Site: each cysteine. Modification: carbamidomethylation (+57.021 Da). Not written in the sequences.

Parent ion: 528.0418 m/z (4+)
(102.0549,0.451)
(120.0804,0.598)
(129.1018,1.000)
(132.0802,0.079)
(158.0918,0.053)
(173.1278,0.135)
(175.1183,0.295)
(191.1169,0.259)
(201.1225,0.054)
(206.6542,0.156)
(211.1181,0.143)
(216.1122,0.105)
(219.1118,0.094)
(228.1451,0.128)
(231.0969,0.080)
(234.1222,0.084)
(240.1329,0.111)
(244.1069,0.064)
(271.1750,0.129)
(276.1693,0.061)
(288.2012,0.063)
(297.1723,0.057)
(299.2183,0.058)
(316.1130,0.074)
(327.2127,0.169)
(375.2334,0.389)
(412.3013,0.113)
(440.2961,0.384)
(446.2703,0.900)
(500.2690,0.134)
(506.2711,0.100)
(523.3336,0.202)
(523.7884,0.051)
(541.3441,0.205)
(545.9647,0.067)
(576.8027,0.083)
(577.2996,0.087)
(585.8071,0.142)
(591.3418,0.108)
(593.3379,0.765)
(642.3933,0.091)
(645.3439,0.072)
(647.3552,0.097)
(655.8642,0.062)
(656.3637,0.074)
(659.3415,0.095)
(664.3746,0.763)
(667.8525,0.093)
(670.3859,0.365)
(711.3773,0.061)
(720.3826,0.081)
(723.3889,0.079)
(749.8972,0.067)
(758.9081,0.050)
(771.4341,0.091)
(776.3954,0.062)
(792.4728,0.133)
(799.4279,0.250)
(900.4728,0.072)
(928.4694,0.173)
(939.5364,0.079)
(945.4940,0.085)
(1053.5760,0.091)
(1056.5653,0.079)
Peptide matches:
  ARVITEEEKNFKAFASLR, probability 99%
PTMs: none | Chemical formula: C94H153N27O28 | Calculated monoisotopic mass: 2108.1378 Da | Precursor error: +0.1 ppm | Cleavages seen: 16 of 17 | From protein: Large ribosomal subunit protein eL13 (RPL13, P26373) | Location: 166-183 | Protein's organism: Homo sapiens | Observed mass: 2108.138 Da
Assigned peaks:
175.12 → y1
288.20 → y2
375.23 → y3
446.27 → y4
593.34 → y5
297.17 → y5²⁺
664.37 → y6
792.47 → y7
939.54 → y8
1053.58 → y9
591.34 → y10²⁺
655.86 → y11²⁺
720.38 → y12²⁺
228.15 → b2
327.21 → b3
440.30 → b4
541.34 → b5
271.18 → b5²⁺
670.39 → b6
799.43 → b7
928.47 → b8
1056.57 → b9
585.81 → b10²⁺
659.34 → b11²⁺
723.39 → b12²⁺
758.91 → b13²⁺
506.27 → b13³⁺
158.09 → y1-NH3
647.36 → y6-NH3
711.38 → y12-H2O²⁺
776.40 → y13-NH3²⁺
211.12 → b2-NH3
523.33 → b5-H2O
576.80 → b10-H2O²⁺
577.30 → b10-NH3²⁺
749.90 → b13-H2O²⁺
299.22 → a3
412.30 → a4
642.39 → a6
771.43 → a7
900.47 → a8
523.79 → parent-NH3⁴⁺
173.13 → int. SL-CO
191.12 → int. AF-CO
201.12 → int. SL
219.11 → int. AF
231.10 → int. TE
276.17 → int. FK
102.05 → Imm-E
120.08 → Imm-F
656.36 → y11²⁺ M+1

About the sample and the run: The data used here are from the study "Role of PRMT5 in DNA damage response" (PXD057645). The biological material was derived from Homo sapiens. Enzymatic digestion was performed using trypsin. Fragmentation was carried out by HCD, with Orbitrap Exploris 240 as the instrument.